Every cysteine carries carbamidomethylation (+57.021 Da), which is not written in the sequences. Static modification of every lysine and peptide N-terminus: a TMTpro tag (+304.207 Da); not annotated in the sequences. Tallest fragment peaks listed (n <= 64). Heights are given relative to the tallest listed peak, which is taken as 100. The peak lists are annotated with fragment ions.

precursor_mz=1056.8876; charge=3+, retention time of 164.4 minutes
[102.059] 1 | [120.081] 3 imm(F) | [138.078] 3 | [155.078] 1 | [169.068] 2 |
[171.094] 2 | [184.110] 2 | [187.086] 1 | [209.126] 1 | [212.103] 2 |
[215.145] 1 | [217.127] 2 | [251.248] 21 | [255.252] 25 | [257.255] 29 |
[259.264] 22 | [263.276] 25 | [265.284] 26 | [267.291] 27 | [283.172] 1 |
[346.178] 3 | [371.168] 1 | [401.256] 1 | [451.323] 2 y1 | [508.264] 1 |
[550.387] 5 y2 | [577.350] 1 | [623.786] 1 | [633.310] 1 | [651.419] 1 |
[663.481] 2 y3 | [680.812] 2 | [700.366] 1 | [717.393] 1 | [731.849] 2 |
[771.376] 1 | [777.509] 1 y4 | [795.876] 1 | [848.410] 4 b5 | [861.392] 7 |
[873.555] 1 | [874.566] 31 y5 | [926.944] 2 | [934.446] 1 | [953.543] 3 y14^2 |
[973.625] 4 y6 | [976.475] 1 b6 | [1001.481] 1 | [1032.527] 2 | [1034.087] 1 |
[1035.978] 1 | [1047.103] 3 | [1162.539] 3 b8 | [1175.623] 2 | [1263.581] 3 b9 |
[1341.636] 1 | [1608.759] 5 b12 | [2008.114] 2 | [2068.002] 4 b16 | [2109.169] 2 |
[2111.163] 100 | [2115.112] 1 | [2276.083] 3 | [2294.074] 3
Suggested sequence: PDAMEQGETPFTMLQSQVPNIVK
Estimated confidence: confident, 99%
Modified residues: only the fixed ones
Monoisotopic mass: 3167.6492 Da
Precursor mass error: -2.6 ppm
Backbone bonds with an ion: 12 of 22
Precursor neutral mass: 3167.641 Da
Peptide ends: one end was not made by the enzyme
Stretches of unproven order: P1-E5, G7-E8, P10-T12, M13-S16

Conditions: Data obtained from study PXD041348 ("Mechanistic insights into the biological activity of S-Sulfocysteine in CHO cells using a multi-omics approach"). Material from Cricetulus griseus was analysed. Sample details: run type: fraction series; strain: CHO-K1 GS; material: cells; extract: tryptic peptides, high pH reversed-phase fraction; fraction: fraction 3. Enzyme: trypsin. Instrument of acquisition: timsTOF Pro.